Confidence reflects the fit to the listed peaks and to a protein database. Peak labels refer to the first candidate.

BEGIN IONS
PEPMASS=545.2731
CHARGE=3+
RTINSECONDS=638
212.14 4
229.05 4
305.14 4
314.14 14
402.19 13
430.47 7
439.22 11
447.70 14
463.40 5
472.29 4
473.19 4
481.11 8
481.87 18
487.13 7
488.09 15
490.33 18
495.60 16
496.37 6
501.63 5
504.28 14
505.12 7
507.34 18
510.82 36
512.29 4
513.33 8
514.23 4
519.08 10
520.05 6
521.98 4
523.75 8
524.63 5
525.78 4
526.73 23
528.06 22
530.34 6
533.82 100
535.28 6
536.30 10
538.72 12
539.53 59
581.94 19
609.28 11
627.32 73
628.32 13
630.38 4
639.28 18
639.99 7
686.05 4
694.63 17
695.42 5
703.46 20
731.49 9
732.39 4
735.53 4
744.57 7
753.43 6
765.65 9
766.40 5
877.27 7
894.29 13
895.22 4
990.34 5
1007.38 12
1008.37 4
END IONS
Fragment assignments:
- y3, 305.14
- y4, 402.19
- y5, 530.34
- y6, 627.32
- y6^2, 314.14
- y11^2, 581.94
- y12^2, 639.28
- y13^2, 703.46
- y14^3, 507.34
- b2, 229.05
- b8, 894.29
- b9, 1007.38
- y5-18, 512.29
- b8-17, 877.27
- b9-17, 990.34
- b9^2 or y10-18^2, 504.28
- y10^2 or y5-17, 513.33
- b5 or y6-18, 609.28
- prec-18^3, 539.53
- y6 isotope, 628.32
- b8 isotope, 895.22
- b9 isotope, 1008.37
Candidate: NNQDHNGNIPKPASK - 99%
Mods: none
Molecular formula: C67H108N24O24
Matched intensity: 42%
Cleavages seen: 9 of 14
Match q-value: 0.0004
Measured neutral mass: 1632.797 Da
Specificity: one end was not made by the enzyme
Residues whose order the peaks leave open: H5-N8, A13-K15

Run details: Conditions of this sample: run type: standard; material: synthetic tryptic peptide pool. Fragmentation was carried out by CID, with Orbitrap Fusion ETD as the instrument. Low-resolution MS/MS; allow 0.5 m/z on fragment masses. Material: synthetic peptides.